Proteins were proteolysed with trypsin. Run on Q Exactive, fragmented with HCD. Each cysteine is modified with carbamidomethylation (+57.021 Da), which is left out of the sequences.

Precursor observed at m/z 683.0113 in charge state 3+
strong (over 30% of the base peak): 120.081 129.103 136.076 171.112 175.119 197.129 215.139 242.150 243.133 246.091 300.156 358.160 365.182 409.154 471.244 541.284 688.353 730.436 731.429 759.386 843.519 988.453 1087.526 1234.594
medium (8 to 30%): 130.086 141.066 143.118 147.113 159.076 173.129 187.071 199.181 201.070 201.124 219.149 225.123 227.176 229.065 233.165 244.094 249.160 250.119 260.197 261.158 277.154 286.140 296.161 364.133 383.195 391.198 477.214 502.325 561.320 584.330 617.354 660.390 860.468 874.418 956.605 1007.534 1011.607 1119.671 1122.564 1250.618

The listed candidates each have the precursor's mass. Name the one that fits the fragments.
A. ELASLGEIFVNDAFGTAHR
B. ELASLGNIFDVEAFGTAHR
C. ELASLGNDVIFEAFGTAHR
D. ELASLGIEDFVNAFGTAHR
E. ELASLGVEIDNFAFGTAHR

ELASLGEIFVNDAFGTAHR (A). b and y ions that find a matching peak: 9 for A, 5 for B, 5 for C, 6 for D and 5 for E.

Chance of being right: 99%
Assignments: immonium F = 120.081 | y_1 = 175.119 | a_2 = 215.139 | b_2-H2O = 225.123 | b_2 = 243.133 | b_3-H2O = 296.161 | int(LGE) = 300.156 | b_4-H2O = 383.195 | y_5 = 541.284 | y_6 = 688.353 | y_7 = 759.386 | y_8 = 874.418 | y_9 = 988.453 | y_10 = 1087.526 | y_11 = 1234.594
Probable second peptide in the scan: MNYLIIDELIK, charge 2, m/z 682.88; its peaks: y_1 = 147.113 | b_2 = 246.091 | y_2 = 260.197 | b_3 = 409.154 | y_4 = 502.325 | y_6 = 730.436 | y_7 = 843.519 | y_8 = 956.605 | y_9 = 1119.671